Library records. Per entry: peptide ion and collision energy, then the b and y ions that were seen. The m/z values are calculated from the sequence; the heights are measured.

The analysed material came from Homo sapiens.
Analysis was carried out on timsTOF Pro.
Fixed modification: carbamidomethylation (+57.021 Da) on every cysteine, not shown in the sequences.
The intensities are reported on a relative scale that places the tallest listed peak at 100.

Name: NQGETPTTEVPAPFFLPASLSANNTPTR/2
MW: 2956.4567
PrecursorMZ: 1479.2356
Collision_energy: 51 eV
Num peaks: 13
373.219 18 y_3
530.221 100 b_5
588.310 27 y_5
702.353 15 y_6
728.321 64 b_7
773.390 69 y_7
860.422 88 y_8
958.411 38 b_9
1057.480 36 b_10
1225.570 62 b_12
1228.628 29 y_12
1469.691 32 b_14
1635.849 44 y_15

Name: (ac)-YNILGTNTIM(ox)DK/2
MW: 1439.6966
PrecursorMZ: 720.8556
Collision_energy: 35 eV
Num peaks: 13
262.140 28 y_2
320.124 100 b_2
409.175 45 y_3
433.208 76 b_3
522.259 57 y_4
546.292 39 b_4
603.314 41 b_5
623.307 28 y_5
737.350 37 y_6
838.398 66 y_7
895.419 78 y_8
1008.503 21 y_9
1121.587 17 y_10

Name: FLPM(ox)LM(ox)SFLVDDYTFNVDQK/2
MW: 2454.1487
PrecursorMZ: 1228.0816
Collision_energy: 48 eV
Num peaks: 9
390.198 100 y_3
603.310 11 y_5
750.378 49 y_6
765.367 58 b_6
851.426 44 y_7
852.399 62 b_7
1112.552 67 b_9
1211.620 46 b_10
1244.543 55 y_10

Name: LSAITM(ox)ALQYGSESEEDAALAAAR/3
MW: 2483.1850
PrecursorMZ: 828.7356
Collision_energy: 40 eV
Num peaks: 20
246.156 79 y_2
272.160 42 b_3
317.193 99 y_3
388.230 100 y_4
486.292 39 b_5
501.314 8 y_5
572.352 48 y_6
633.328 17 b_6
643.389 39 y_7
688.818 52 y_14^2
704.365 36 b_7
758.416 21 y_8
770.350 24 y_15^2
817.449 42 b_8
887.458 38 y_9
945.507 16 b_9
1016.501 42 y_10
1103.533 37 y_11
1108.571 17 b_10
1539.692 32 y_15

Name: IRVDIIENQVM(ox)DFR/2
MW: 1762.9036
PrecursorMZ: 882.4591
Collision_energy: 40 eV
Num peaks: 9
322.187 56 y_2
369.261 44 b_3
437.214 76 y_3
484.288 89 b_4
584.250 100 y_4
839.499 65 b_7
1081.600 87 b_9
1180.668 68 b_10
1280.630 92 y_10

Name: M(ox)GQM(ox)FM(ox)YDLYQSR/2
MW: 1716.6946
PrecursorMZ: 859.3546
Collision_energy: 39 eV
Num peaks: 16
262.151 39 y_2
333.123 81 b_3
390.210 56 y_3
480.158 66 b_4
553.273 100 y_4
627.227 35 b_5
666.357 56 y_5
774.262 26 b_6
781.384 40 y_6
937.325 33 b_7
944.447 32 y_7
1052.352 9 b_8
1091.483 9 y_8
1165.436 30 b_9
1238.551 52 y_9
1328.500 65 b_10

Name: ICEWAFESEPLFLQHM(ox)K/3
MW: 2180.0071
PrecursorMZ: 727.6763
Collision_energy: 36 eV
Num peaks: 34
274.122 35 b_2
294.148 36 y_2
336.679 28 y_5^2
403.165 82 b_3
410.213 35 y_6^2
431.207 53 y_3
466.755 22 y_7^2
515.281 100 y_8^2
559.266 81 y_4
579.802 18 y_9^2
589.244 35 b_4
623.318 50 y_10^2
660.281 40 b_5
672.350 36 y_5
687.840 19 y_11^2
761.374 15 y_12^2
796.893 49 y_13^2
807.349 43 b_6
819.418 33 y_6
889.932 18 y_14^2
932.502 7 y_7
936.392 12 b_7
954.453 14 y_15^2
1017.958 23 b_16^2
1023.424 10 b_8
1029.555 71 y_8
1034.469 19 y_16^2
1152.467 18 b_9
1158.598 20 y_9
1245.630 21 y_10
1249.519 18 b_10
1374.672 32 y_11
1521.741 15 y_12
1592.778 7 y_13

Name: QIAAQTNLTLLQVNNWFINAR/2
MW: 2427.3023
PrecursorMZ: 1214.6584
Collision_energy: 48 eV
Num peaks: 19
360.199 61 y_3
384.224 51 b_4
473.283 33 y_4
512.283 100 b_5
613.330 42 b_6
620.352 27 y_5
727.373 92 b_7
806.431 54 y_6
840.457 16 b_8
920.474 26 y_7
941.505 9 b_9
1034.517 30 y_8
1054.589 8 b_10
1133.585 28 y_9
1167.673 46 b_11
1261.644 27 y_10
1374.728 9 y_11
1588.859 42 y_13
1701.943 16 y_14

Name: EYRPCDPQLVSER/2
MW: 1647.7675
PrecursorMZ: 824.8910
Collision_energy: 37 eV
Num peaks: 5
449.214 25 b_3
821.325 49 b_6
828.457 100 y_7
1103.515 19 y_9
1200.568 19 y_10

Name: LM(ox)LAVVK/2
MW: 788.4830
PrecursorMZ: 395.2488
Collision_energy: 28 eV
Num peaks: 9
246.181 75 y_2
261.127 41 b_2
345.250 100 y_3
374.211 83 b_3
416.287 41 y_4
445.248 67 b_4
529.371 90 y_5
544.316 17 b_5
676.406 21 y_6